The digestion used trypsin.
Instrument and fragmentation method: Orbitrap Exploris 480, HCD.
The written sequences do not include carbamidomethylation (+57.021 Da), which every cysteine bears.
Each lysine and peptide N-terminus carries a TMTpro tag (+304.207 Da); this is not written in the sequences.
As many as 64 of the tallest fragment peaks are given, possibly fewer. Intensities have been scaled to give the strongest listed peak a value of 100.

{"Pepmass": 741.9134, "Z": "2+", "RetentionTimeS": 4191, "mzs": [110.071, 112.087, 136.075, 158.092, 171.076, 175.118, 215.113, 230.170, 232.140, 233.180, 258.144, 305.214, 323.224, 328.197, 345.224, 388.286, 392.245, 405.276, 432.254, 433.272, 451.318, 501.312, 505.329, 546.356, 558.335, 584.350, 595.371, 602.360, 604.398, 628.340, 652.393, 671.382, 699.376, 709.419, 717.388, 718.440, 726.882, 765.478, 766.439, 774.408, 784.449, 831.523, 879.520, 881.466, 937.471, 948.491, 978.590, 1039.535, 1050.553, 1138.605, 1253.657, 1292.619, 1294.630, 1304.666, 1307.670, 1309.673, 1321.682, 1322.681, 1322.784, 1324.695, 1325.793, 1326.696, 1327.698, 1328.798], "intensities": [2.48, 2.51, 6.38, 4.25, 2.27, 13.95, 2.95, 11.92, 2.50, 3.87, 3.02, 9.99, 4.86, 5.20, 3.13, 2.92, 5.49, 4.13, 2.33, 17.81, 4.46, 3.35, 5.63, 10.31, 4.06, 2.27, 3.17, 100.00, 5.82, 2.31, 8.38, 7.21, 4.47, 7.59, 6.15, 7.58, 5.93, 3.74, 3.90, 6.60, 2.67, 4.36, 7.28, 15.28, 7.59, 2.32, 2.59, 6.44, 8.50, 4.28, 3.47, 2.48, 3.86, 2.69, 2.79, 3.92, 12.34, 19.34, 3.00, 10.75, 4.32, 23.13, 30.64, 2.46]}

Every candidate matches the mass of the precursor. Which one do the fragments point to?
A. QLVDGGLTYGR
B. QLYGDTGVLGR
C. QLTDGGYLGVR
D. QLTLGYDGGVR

The answer is B, QLYGDTGVLGR.

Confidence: 0.99
What each peak is: y(1)+ +R 175.118, y(2)+ +G 232.140, y(3)+ +L 345.224, y(5)+ +GV 501.312, y(6)+ +T 602.360, y(7)+ +D 717.388, y(8)+ +G 774.408, y(9)+ +Y 937.471, y(10)+ +L 1050.553, b(1)+ +Q 433.272, b(2)+ +L 546.356, b(3)+ +Y 709.419, b(4)+ +G 766.439, b(5)+ +D 881.466, b(7)+ +TG 1039.535, b(8)+ +V 1138.605, y(1)-NH3+ 158.092, y(2)-NH3+ 215.113, y(3)-NH3+ 328.197, y(6)-H2O+ 584.350, y(7)-H2O+ 699.376, a(1)+ 405.276, int. TGV 258.144, R-NH3 immonium 112.087, Y immonium 136.075, intact tag 305.214